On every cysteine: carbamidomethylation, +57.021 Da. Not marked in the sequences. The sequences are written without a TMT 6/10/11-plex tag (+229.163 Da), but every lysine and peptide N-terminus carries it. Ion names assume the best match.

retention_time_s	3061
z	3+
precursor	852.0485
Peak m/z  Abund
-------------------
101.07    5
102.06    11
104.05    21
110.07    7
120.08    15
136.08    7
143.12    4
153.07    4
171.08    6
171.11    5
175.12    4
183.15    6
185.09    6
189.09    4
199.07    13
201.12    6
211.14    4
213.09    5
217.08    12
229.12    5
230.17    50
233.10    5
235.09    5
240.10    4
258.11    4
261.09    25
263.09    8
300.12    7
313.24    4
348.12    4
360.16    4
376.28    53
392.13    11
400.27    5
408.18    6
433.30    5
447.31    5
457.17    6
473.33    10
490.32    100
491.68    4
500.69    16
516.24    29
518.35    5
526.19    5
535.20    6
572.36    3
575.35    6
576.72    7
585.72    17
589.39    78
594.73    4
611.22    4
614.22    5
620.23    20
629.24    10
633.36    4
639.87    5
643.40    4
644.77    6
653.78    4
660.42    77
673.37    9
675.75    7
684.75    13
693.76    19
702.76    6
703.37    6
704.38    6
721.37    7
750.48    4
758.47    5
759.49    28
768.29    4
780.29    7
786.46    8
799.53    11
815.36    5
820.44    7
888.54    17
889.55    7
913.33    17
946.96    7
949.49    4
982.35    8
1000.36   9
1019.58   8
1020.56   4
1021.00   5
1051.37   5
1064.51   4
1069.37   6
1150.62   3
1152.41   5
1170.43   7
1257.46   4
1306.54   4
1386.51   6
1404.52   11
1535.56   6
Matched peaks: 376.28 y1 +K | 490.32 y2 +N | 589.39 y3 +V | 660.42 y4 +A | 759.49 y5 +V | 888.54 y6 +E | 1019.58 y7 +M | 1150.62 y8 +M | 614.22 b3 +CGS[Phospho] | 913.33 b6 +PSD | 1000.36 b7 +S | 1404.52 b11 | 1535.56 b12 +M | 572.36 y3-NH3 | 643.40 y4-NH3 | 516.24 b3-H3PO4 | 780.29 b5-H2O | 815.36 b6-H3PO4 | 982.35 b7-H2O | 1170.43 b9-H2O | 1257.46 b10-H2O | 1306.54 b11-H3PO4 | 1386.51 b11-H2O | 143.12 internal VA-CO | 171.08 internal ST-H2O | 171.11 internal VA | 185.09 internal PS | 189.09 internal ST | 199.07 internal SE-H2O | 201.12 internal EV-CO | 217.08 internal SE | 229.12 internal EV | 233.10 internal EM-CO | 235.09 internal MM-CO | 261.09 internal EM | 263.09 internal MM | 300.12 internal PSD | 348.12 internal SEM | 360.16 internal MEV | 392.13 internal EMM | 102.06 immonium E | 104.05 immonium M | 230.17 intact tag
Candidate peptides:
  CGS[Phospho]PSDSSTSEMMEVAVNK | 99%
Elemental formula: C94[13C]8H171N24[15N]2O41PS3 | Backbone bonds with an ion: 11 of 18 | Taxon: Mus musculus | Residues the ladder does not order: C1-S3, P4-D6, S8-E11

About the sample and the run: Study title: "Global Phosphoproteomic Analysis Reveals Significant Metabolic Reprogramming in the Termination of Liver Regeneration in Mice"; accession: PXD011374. Sample species: Mus musculus. Sample conditions: material: liver; extract: phosphopeptides (IMAC enrichment). Protease: trypsin. The instrument was Q Exactive Plus, and the fragmentation method was HCD.